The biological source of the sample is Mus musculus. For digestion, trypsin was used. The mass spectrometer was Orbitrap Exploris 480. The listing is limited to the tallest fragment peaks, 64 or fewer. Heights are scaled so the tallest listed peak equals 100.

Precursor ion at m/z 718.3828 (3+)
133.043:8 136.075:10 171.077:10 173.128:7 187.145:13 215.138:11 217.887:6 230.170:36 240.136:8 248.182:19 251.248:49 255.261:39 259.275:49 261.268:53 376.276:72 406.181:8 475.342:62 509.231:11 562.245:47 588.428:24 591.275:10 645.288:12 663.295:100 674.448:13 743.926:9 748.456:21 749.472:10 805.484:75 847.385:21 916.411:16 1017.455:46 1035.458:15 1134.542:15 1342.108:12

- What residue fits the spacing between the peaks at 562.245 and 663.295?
  The residue matching the gap of 101.050 is threonine (T), residue mass 101.048.

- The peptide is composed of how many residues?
  16 residues in total.

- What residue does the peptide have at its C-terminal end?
  Lysine, K.

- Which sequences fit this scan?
    (+229.16)-C(+57.02)GDTPSSTVTLGC(+57.02)LVK(+229.16) 0.99

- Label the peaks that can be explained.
  133.043 is Imm-C(cam); 187.145 is int(TL-CO); 215.138 is int(TL); 230.170 is cleaved tag; 376.276 is y1; 475.342 is y2; 562.245 is b3; 588.428 is y3; 645.288 is b4-H2O; 663.295 is b4; 748.456 is y4; 805.484 is y5; 847.385 is b6; 916.411 is b7-H2O; 1017.455 is b8-H2O; 1035.458 is b8; 1134.542 is b9

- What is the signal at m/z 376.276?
  m/z 376.276 represents y1, namely the last residue (K), charge 1+.

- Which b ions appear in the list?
  b3, b4, b6, b8 and b9.

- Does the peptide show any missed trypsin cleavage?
  None were missed.